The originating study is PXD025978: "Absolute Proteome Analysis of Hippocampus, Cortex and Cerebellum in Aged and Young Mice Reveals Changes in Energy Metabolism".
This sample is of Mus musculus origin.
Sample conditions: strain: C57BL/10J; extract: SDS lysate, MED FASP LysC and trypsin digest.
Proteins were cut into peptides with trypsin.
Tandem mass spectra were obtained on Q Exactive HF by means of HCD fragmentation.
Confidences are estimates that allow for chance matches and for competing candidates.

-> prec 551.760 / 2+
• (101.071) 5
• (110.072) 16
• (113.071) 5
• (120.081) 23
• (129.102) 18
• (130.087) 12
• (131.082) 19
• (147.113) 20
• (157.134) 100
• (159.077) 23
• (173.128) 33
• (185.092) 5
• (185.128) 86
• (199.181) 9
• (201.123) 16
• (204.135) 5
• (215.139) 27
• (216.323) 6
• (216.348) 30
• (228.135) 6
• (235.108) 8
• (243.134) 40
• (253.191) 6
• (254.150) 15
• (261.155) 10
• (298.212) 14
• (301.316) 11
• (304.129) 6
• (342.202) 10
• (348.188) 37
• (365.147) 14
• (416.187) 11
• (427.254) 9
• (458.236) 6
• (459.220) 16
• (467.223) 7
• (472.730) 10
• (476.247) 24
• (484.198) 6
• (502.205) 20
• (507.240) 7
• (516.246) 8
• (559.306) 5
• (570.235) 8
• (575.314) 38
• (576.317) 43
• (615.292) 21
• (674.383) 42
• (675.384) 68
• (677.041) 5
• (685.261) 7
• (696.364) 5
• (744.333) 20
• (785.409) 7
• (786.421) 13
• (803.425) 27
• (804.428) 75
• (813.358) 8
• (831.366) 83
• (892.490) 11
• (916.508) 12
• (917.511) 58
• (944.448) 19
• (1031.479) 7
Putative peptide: ASLSELHCDK (strong)
Mods: none; Molecular formula: C45H75N13O17S; Monoisotopic mass: 1101.5125 Da; Bond coverage: 8 of 9; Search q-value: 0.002; Neutral mass: 1101.505 Da; Peptide ends: one end was not made by the enzyme; Order not shown by the fragments: C8-D9
Explained peaks:
  110.072 immonium H
  129.102 y1-H2O
  130.087 y1-NH3
  131.082 a2
  147.113 y1
  159.077 b2
  254.150 b3-H2O
  365.147 y3
  416.187 y7++
  467.223 int(SELH)
  472.730 y8++
  484.198 y4-H2O
  502.205 y4
  507.240 y9-H2O++
  516.246 y9++
  615.292 y5
  744.333 y6
  813.358 y7-H2O
  831.366 y7
  944.448 y8
  1031.479 y9